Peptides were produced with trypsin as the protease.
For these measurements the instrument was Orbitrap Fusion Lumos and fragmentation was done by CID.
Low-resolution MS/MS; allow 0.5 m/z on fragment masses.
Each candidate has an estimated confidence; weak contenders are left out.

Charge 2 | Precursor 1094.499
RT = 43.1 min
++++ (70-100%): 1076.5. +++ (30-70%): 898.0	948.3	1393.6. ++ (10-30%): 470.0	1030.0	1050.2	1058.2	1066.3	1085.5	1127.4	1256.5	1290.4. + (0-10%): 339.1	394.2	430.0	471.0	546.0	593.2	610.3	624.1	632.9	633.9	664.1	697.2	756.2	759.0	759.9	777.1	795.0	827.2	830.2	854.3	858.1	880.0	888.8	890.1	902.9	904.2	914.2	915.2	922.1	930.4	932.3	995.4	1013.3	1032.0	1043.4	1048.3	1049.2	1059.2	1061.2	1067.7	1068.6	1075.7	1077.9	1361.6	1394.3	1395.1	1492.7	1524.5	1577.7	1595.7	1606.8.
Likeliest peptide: EYTSTNVHENDAYAYAALR (prob. 0.99)
PTMs: none
Calculated mass: 2186.9869 Da
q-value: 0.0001
Neutral mass: 2186.983 Da
Ions assigned:
| m/z | ion |
|---|---|
| 394.2 | b3 |
| 430.0 | y4 |
| 593.2 | y5 |
| 664.1 | y6 |
| 697.2 | y12(2+) |
| 777.1 | b7-18 |
| 827.2 | y7 |
| 854.3 | y15(2+) |
| 898.0 | y16(2+) |
| 904.2 | a8 |
| 914.2 | b8-18 |
| 932.3 | b8 |
| 948.3 | y17(2+) |
| 995.4 | y9-18 |
| 1013.3 | y9 |
| 1030.0 | y18(2+) |
| 1043.4 | b9-18 |
| 1061.2 | b9 |
| 1085.5 | prec-18(2+) |
| 1127.4 | y10 |
| 1256.5 | y11 |
| 1290.4 | b11 |
| 1361.6 | b12 |
| 1393.6 | y12 |
| 1492.7 | y13 |
| 1524.5 | b13 |
| 1595.7 | b14 |